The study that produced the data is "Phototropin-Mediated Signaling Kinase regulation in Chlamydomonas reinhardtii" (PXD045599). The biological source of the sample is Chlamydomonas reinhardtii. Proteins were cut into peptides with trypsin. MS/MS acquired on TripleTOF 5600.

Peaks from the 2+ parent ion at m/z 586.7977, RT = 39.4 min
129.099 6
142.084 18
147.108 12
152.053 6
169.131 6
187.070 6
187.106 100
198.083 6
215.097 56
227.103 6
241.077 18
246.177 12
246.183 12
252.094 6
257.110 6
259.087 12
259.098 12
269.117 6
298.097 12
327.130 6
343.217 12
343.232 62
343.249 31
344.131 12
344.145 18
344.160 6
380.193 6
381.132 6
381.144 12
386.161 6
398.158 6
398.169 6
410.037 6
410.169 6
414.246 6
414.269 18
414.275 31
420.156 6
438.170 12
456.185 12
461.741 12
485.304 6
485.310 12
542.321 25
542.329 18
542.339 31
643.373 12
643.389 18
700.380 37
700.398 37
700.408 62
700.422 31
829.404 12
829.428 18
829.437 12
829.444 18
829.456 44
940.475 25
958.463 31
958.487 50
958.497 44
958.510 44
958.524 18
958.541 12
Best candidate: DVEEGTGAAPVK
Assignment confidence: 0.99
PTMs: none
Chemical formula: C49H81N13O20
Precursor error: +7.5 ppm
Bonds covered: 9 of 11
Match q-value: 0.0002
Source protein: peptidylprolyl isomerase (CHLRE_16g675550v5, A0A2K3CVF0)
Order not fixed by the main ion series: D1-V2, V11-K12
Peak labels: 246.183: y2; 343.232: y3; 414.269: y4; 485.310: y5; 542.329: y6; 643.373: y7; 700.398: y8; 829.444: y9; 958.487: y10; 344.145: b3; 940.475: y10-H2O; 187.106: a2